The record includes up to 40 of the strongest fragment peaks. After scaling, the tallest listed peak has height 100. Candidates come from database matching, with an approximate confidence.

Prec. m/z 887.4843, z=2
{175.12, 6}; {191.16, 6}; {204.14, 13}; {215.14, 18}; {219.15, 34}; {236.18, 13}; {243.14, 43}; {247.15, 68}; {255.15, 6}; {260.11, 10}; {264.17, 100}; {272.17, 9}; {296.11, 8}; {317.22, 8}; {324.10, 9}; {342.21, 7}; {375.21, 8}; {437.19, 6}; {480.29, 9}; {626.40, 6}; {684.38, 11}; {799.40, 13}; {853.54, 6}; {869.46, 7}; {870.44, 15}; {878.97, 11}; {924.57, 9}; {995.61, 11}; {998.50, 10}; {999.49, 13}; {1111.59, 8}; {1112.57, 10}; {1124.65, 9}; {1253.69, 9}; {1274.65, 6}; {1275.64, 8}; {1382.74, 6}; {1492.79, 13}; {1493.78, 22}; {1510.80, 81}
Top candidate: no confident match

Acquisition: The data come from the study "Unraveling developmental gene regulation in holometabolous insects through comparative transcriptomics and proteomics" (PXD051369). In terms of species, the sample is from Bombyx mori. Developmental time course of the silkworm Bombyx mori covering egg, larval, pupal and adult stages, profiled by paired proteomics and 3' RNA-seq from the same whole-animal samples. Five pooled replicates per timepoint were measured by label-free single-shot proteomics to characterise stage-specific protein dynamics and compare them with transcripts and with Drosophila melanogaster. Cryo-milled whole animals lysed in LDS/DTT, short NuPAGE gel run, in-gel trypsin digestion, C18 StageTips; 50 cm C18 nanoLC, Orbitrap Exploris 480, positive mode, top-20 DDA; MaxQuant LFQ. Conditions of this sample: material: whole animal; time: egg, freshly laid (white); stage: egg. Protein cleavage by trypsin. The peptide ions were fragmented by HCD; the mass spectrometer was Orbitrap Exploris 480.